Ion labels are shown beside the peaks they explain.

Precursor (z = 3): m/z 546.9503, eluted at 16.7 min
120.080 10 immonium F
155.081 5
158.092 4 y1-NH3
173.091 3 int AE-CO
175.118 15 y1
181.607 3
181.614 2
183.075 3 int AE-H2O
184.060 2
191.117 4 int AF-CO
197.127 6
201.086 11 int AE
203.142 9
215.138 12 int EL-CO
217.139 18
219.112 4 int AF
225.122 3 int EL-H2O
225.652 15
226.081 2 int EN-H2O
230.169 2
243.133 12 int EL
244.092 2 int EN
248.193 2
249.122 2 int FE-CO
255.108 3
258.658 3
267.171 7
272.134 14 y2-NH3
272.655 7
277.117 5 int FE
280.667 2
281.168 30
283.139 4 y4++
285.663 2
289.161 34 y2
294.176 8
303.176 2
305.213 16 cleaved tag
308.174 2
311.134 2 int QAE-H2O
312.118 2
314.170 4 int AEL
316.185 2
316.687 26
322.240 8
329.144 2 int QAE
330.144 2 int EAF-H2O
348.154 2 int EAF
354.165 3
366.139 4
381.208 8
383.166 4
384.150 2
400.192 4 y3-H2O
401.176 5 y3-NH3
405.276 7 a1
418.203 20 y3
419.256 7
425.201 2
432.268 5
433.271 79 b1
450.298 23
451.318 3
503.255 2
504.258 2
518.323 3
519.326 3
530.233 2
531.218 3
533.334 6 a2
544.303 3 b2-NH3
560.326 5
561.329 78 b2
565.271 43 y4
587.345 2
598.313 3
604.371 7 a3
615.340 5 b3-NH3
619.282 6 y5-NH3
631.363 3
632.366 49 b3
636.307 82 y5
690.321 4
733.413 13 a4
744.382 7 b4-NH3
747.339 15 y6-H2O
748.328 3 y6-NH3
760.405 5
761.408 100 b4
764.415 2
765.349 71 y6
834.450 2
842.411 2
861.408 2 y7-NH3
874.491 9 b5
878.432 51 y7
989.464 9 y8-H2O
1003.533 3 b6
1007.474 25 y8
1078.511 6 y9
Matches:
#1 (+304.21)-QQAELEAFENR - firm
Monoisotopic mass: 1637.8334 Da
Intensity explained: 77%
Bond coverage: 10 of 10
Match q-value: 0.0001
Source protein: NF-X1-type zinc finger protein NFXL1 (NFXL1, Q6ZNB6)
Taxon: Homo sapiens
Measured neutral mass: 1637.829 Da
Order not shown by the fragments: none

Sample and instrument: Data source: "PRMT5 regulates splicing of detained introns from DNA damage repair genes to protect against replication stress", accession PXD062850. Organism(s): Homo sapiens. The sample: material: Merkel cell carcinoma cells. Digestion: trypsin. Setup: Orbitrap Eclipse, HCD.